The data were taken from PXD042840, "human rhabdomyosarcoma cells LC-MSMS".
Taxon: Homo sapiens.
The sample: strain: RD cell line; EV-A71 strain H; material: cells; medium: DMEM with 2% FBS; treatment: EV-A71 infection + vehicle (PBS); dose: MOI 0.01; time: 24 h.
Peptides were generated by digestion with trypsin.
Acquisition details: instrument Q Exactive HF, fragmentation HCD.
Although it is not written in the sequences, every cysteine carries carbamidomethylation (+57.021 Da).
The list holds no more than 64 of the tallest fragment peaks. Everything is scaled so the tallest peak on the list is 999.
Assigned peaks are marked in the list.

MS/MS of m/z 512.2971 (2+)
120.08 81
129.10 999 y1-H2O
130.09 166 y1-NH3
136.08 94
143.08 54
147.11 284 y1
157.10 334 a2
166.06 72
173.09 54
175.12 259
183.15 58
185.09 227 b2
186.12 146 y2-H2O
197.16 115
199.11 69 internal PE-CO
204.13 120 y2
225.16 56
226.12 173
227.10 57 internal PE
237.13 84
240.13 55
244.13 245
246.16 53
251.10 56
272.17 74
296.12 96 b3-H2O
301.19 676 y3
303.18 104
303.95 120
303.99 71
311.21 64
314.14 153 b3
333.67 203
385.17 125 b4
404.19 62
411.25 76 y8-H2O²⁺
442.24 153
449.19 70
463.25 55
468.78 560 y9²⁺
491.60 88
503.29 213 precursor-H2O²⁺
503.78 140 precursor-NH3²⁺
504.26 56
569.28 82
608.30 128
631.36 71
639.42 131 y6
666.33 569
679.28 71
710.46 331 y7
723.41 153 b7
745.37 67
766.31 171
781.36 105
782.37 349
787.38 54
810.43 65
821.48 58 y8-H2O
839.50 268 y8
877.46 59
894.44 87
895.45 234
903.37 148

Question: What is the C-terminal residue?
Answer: Lysine (K).

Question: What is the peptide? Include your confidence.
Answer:
1) SPEAKPLPGK (almost certain)

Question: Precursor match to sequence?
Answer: Theory gives m/z 512.2953; the error is then +3.5 ppm.

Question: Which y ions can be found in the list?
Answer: y1, y2, y3, y6, y7, y8 and y9.

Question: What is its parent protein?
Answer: 28S rRNA (cytosine(4447)-C(5))-methyltransferase (NOP2, P46087), residues 67 to 76.